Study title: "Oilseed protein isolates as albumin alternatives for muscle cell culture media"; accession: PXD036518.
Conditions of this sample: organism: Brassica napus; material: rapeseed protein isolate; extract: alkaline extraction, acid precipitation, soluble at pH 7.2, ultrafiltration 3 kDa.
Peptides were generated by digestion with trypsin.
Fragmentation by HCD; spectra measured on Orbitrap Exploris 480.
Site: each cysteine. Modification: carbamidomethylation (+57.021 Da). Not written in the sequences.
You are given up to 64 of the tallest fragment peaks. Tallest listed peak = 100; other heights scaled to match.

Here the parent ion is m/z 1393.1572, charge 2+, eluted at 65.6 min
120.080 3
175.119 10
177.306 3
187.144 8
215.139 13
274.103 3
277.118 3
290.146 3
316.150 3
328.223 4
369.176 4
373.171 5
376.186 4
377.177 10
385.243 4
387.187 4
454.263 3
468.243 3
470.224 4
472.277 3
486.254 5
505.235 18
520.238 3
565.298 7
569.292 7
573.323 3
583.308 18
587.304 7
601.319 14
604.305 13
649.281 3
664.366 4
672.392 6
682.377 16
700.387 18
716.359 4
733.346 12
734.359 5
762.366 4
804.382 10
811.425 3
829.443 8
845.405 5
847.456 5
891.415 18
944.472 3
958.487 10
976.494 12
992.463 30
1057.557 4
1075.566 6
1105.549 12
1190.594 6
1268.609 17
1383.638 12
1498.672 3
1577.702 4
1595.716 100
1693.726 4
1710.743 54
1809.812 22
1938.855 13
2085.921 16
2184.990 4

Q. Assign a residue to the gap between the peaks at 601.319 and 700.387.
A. Observed difference: 99.068. Matching residue: valine (V). Residue mass: 99.068.

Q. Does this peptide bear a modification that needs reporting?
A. No, there is none to report.

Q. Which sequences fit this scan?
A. TLLGSEVFEVDPDDYITSAEVQSDR
Estimated confidence: 0.99
Other candidates: none found

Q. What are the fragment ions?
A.
120.08  imm. F
175.12  y1
187.14  a2
215.14  b2
274.10  int GSE
277.12  int FE
290.15  y2
316.15  int SEV
328.22  b3
373.17  int GSEV
376.19  int EVF
377.18  y3
385.24  b4
387.19  int LGSE
454.26  b5-H2O
472.28  b5
505.24  y4
573.32  a6
583.31  b6-H2O
601.32  b6
604.31  y5
672.39  a7
682.38  b7-H2O
700.39  b7
733.35  y6
804.38  y7
829.44  b8-H2O
847.46  b8
891.42  y8
958.49  b9-H2O
976.49  b9
992.46  y9
1057.56  b10-H2O
1075.57  b10
1105.55  y10
1190.59  b11
1268.61  y11
1383.64  y12
1498.67  y13
1577.70  y14-H2O
1595.72  y14
1693.73  y15-NH3
1710.74  y15
1809.81  y16
1938.86  y17
2085.92  y18
2184.99  y19

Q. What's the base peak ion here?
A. The ion y14 accounts for m/z 1595.716: the last 14 residues (PDDYITSAEVQSDR), charge 1+.